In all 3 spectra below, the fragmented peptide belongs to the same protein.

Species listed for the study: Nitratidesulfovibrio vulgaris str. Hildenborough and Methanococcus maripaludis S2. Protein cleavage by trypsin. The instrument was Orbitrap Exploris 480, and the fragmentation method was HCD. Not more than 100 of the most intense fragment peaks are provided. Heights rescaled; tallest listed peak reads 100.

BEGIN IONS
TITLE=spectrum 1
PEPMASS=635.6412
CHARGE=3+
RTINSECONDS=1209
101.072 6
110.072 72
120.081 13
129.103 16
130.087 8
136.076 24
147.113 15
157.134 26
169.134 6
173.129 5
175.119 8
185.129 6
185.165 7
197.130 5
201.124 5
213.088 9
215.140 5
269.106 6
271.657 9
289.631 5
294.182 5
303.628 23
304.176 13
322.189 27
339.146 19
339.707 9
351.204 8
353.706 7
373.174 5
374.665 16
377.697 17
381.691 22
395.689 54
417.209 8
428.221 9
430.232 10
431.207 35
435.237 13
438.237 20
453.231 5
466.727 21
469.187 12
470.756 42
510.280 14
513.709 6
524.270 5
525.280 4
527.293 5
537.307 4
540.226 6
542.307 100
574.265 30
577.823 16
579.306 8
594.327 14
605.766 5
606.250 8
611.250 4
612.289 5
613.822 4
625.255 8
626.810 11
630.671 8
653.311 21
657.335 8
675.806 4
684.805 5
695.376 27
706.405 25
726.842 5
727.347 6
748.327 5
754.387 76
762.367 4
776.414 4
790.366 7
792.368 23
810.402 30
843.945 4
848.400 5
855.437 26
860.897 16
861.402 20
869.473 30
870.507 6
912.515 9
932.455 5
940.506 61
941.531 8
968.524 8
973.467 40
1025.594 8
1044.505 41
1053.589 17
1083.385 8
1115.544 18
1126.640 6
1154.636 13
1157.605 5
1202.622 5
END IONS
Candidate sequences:
- ALHMAEHAAYDTGVSGFK - confident, 99%
Labelled peaks: imm. H (110.07) | b7++ (395.69) | y10 (1044.51) | y9 (973.47) | b8++ (431.21) | y16+++ (574.27) | y8 (810.40) | b3 (322.19) | y7 (695.38) | a2 (157.13) | imm. Y (136.08) | y15++ (792.37) | b9++ (466.73) | b6 (653.31) | y4 (438.24) | b8 (861.40) | y11 (1115.54) | y1-H2O (129.10) | y16++ (860.90) | y1 (147.11) | y6 (594.33) | imm. F (120.08) | b3-H2O (304.18) | internal-HMAE (469.19) | y12++ (626.81) | y3 (351.20) | y1-NH3 (130.09) | b7 (790.37) | b2 (185.13) | y14++ iso1 (727.35) | internal-HM (269.11) | y2 (294.18) | b13++ (684.81) | internal-DTGV (373.17) | b9 (932.46) | b4 (453.23) | b5 (524.27) | b11++ (605.77) | y14++ (726.84) | y5 (537.31) | b13-H2O++ (675.81)

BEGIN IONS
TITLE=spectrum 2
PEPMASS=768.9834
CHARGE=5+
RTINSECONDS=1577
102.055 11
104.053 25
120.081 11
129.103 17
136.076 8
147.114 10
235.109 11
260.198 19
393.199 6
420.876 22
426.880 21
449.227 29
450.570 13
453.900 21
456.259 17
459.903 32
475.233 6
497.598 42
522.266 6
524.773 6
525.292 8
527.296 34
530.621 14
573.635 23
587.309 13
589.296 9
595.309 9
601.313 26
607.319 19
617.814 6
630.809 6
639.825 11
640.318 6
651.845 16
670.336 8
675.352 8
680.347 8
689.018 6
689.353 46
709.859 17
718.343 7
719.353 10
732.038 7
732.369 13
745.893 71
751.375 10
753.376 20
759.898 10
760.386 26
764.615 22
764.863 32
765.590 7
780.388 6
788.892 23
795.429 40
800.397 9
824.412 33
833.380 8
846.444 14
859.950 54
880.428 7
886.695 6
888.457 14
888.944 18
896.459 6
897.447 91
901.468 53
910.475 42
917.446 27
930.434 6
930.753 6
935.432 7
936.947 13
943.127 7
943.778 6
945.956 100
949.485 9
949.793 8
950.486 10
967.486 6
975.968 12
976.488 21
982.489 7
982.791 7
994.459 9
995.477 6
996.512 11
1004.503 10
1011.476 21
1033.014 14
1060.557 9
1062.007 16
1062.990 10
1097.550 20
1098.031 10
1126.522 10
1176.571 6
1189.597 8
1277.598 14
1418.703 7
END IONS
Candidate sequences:
- RRPDETGHVETVLVETMGGEAASPSHTVPGTDAPSPR - confident, 99%
Labelled peaks: y20++ (945.96) | y9 (897.45) | b13++ (745.89) | b15++ (859.95) | b16-H2O++ (901.47) | b12++ (689.35) | b13+++ (497.60) | b16++ (910.48) | b14++ (795.43) | y5 (527.30) | y17++ (824.41) | b12+++ (459.90) | y9++ (449.23) | y19++ (917.45) | imm. M (104.05) | b15+++ (573.64) | y16++ (788.89) | b11+++ (426.88) | y21++ (1011.48) | y15++ (753.38) | b16+++ (607.32) | y14++ (709.86) | y4 (456.26) | y22++ (1062.01) | b14+++ (530.62) | b19++ (1033.01) | y20-H2O++ (936.95) | imm. E (102.06) | y10 (996.51) | b18++ (1004.50) | y23++ (1126.52) | b10++ (589.30) | y8 (800.40) | b12-H2O++ (680.35) | b4 (525.29) | y9-NH3 (880.43) | y14 (1418.70) | b11-H2O++ (630.81) | b17-NH3++ (967.49) | b19+++ (689.02) | internal-PSHTV (522.27) | y12++ (617.81) | b9++ (524.77) | b10+++ (393.20) | b8++ (475.23)

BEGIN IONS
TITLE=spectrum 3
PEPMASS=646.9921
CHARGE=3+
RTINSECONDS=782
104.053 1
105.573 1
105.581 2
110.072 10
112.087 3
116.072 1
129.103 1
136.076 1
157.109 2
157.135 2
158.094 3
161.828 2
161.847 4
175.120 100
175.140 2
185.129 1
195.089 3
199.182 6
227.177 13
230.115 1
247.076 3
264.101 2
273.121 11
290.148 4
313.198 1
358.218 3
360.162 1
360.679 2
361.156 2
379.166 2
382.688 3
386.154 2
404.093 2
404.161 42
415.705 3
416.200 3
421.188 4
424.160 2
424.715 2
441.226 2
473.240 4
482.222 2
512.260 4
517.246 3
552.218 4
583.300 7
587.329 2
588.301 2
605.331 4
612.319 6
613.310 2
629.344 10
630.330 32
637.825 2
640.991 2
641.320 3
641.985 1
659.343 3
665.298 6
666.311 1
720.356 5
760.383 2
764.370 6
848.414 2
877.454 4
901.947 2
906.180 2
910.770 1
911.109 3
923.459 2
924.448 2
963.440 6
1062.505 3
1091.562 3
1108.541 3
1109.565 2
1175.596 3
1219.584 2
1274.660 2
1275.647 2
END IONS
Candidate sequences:
- HGNDQLVLVDQHAAHER - confident, 99%
Labelled peaks: y1 (175.12) | imm. H (110.07) | y5 (583.30) | b7 (764.37) | y8 (963.44) | b6 (665.30) | y6 (720.36) | y4 (512.26) | b5 (552.22) | b8 (877.45) | y9 (1062.51) | p-NH3+++ (641.32) | y7-NH3++ (416.20) | y7-H2O++ (415.71) | y1-NH3 (158.09) | b2 (195.09) | b10 (1091.56) | y10 (1175.60) | b7++ (382.69) | imm. R-NH3 (112.09) | p-H2O+++ (640.99) | y6++ (360.68) | y7++ (424.72) | y11++ (637.83) | y11 (1274.66) | y1-H2O (157.11) | y7 (848.41) | b4 (424.16) | y3 (441.23) | y10++ (588.30) | y8++ (482.22)

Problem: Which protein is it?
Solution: DNA mismatch repair protein MutL (mutL, Q72ET5, Nitratidesulfovibrio vulgaris).

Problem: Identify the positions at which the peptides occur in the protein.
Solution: RRPDETGHVETVLVETMGGEAASPSHTVPGTDAPSPR (391-427), ALHMAEHAAYDTGVSGFK (459-476), HGNDQLVLVDQHAAHER (581-597).

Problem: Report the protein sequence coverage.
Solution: That is 72 of 744 residues, so 10%.